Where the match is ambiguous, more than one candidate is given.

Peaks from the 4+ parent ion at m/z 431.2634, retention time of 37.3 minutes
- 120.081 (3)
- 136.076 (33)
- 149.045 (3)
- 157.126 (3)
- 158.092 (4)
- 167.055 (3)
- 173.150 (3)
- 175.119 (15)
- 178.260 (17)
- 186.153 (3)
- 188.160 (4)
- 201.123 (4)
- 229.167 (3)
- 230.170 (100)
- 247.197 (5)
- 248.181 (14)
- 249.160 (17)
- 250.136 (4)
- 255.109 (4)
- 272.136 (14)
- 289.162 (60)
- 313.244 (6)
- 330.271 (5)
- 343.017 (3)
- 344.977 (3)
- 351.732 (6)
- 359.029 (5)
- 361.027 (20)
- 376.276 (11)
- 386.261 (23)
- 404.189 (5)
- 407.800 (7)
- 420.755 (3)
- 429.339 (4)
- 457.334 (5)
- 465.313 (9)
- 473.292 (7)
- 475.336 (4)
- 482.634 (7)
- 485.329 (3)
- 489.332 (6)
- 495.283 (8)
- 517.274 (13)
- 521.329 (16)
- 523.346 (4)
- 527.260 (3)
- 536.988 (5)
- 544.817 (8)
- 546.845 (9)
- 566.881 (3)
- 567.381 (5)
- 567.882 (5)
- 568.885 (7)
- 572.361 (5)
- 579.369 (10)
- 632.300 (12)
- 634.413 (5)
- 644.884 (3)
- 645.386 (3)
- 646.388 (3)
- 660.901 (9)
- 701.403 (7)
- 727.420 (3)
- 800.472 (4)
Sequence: IYK(+229.16)VK(+229.16)DLDNR
Estimated probability: 0.99
Alternatives: none in contention
Mods: a TMT 6/10/11-plex tag on K3 and a TMT 6/10/11-plex tag on K5; Molecular formula: C72[13C]8H134N18[15N]2O21; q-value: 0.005; Neutral mass: 1721.024 Da
Annotation:
* 175.119 = y(1)
* 289.162 = y(2)
* 404.189 = y(3)
* 517.274 = y(4)
* 632.300 = y(5)
* 495.283 = y(6)(2+)
* 544.817 = y(7)(2+)
* 482.634 = y(8)(3+)
* 536.988 = y(9)(3+)
* 634.413 = b(3)
* 158.092 = y(1)-17
* 272.136 = y(2)-17
* 250.136 = y(4)-18(2+)
* 249.160 = a(2)
* 572.361 = int. VK(+229.16)D
* 701.403 = int. K(+229.16)DLD
* 136.076 = immonium Y
* 230.170 = whole tag

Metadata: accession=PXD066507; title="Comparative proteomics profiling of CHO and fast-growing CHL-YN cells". The material is from Cricetulus griseus. The sample: tmt channels: CHO-K1-IgG cells, CHL-YN-IgG cells, lung tissue (triplicates); fraction: 12. The proteins were cleaved with trypsin. Fragmentation: HCD; instrument: Orbitrap Fusion Lumos.